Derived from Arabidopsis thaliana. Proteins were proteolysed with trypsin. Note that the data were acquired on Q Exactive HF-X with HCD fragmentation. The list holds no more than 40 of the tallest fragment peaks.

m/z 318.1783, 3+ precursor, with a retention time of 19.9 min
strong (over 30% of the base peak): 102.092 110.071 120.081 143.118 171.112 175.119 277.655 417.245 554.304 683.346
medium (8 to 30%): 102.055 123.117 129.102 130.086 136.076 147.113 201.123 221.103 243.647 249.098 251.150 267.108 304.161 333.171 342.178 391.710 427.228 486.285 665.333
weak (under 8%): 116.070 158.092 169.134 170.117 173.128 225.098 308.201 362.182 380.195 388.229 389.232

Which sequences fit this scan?
  VAVEHLER, confident

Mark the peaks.
Imm-E = 102.055 | Imm-H = 110.071 | a2 = 143.118 | y1-NH3 = 158.092 | b2 = 171.112 | y1 = 175.119 | internal EH-H2O = 249.098 | internal HL = 251.150 | internal EH = 267.108 | y4(2+) = 277.655 | y2 = 304.161 | y5-H2O(2+) = 333.171 | y5(2+) = 342.178 | internal EHL-H2O = 362.182 | internal EHL = 380.195 | y6(2+) = 391.710 | y3 = 417.245 | y7(2+) = 427.228 | y4 = 554.304 | y5-H2O = 665.333 | y5 = 683.346

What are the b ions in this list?
b2.

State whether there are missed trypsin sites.
No, none.

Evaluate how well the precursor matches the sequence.
Taking 318.1785 as the calculated m/z, the error equals -0.7 ppm.

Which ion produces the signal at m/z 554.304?
The peak at m/z 554.304 belongs to y4, i.e. the last 4 residues (HLER), charge 1+.